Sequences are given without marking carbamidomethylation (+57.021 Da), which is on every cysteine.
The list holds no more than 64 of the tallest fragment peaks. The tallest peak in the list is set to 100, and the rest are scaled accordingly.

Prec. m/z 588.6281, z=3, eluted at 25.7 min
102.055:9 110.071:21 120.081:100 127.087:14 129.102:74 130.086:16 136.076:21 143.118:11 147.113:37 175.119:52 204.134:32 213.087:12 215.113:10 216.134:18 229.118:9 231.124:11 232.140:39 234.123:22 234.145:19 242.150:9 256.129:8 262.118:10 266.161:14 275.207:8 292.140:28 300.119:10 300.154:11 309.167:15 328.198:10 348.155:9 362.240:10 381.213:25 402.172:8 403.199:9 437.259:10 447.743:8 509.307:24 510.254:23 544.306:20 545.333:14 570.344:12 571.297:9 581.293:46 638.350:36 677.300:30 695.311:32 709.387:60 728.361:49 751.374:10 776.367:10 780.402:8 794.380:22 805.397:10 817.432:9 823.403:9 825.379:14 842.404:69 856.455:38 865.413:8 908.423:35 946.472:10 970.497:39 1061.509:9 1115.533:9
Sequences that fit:
1. [Carbamyl]-KHPDSSVNFAEFSKK, probability 98%
PTMs: carbamylation on the N-terminus | Calculated monoisotopic mass: 1762.8638 Da | Mass error: -0.8 ppm | Backbone bonds with an ion: 10 of 14 | Neutral mass: 1762.862 Da | Residues the ladder does not order: K1-H2, P3-S6
Peaks accounted for: 102.06 = imm(E) | 110.07 = imm(H) | 120.08 = imm(F) | 129.10 = y1-18 | 130.09 = y1-17 | 147.11 = y1 | 213.09 = int PD | 216.13 = int SK | 234.12 = int NF-28 | 262.12 = int NF | 275.21 = y2 | 292.14 = b2-17 | 300.12 = int PDS | 309.17 = b2 | 348.16 = b6(2+) | 362.24 = y3 | 509.31 = y4 | 638.35 = y5 | 677.30 = b6-18 | 695.31 = b6 | 709.39 = y6 | 728.36 = y13(2+) | 776.37 = b7-18 | 794.38 = b7 | 856.46 = y7 | 908.42 = b8 | 970.50 = y8

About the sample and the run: Organism(s): Homo sapiens. Recorded for this sample: clinical group: histologically normal; time: adult; material: CD4+ T cells; extract: SDS-PAGE gel protein fractionation; method: gel fractionation, LTQ Orbitrap Velos; fraction: 14. Proteins were digested with trypsin. Fragmentation was done with HCD.